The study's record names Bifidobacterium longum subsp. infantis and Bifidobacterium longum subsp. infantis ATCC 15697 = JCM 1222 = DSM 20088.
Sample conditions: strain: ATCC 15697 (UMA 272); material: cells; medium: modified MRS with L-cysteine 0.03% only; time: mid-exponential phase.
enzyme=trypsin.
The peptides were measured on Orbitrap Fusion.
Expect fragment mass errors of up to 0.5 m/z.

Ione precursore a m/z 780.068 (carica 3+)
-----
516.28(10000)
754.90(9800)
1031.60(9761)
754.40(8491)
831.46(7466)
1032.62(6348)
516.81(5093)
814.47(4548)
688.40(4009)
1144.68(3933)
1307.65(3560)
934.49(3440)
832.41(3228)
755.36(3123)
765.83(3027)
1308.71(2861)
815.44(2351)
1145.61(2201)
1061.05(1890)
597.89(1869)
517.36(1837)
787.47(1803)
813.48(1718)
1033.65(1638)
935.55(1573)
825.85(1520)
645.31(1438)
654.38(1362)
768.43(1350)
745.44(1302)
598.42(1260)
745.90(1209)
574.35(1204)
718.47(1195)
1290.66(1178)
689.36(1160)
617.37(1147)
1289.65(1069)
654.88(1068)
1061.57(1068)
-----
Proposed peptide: ILFNETLPTDYPFVNEQVAK
How sure: firm
Modified residues: none
Formula: C109H164N24O33
Calculated monoisotopic mass: 2337.1893 Da
Cleavages seen: 10 of 19
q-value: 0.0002
Protein match: DNA-directed RNA polymerase subunit beta' (rpoC, Q8G515)
Position in protein: 675-694
Precursor neutral mass: 2337.182 Da
Order not shown by the fragments: I1-E5, P8-D10, E16-V18, A19-K20
Fragment assignments:
mz,ion
516.28,y9++
1031.60,y9
754.40,y13++
831.46,b7
1032.62,y9 isotope
814.47,b7-NH3
688.40,y6
1144.68,b10
1307.65,b11
934.49,y8
832.41,b7 isotope
1308.71,b11 isotope
815.44,b7-NH3 isotope
1145.61,b10 isotope
1061.05,b18++
597.89,y10++
787.47,y7
813.48,b7-H2O
935.55,y8 isotope
825.85,b14++
645.31,b11-H2O++
654.38,b11++
745.44,y13-H2O++
574.35,y5
718.47,b6
1290.66,b11-NH3
689.36,y6 isotope
617.37,b5
1289.65,b11-H2O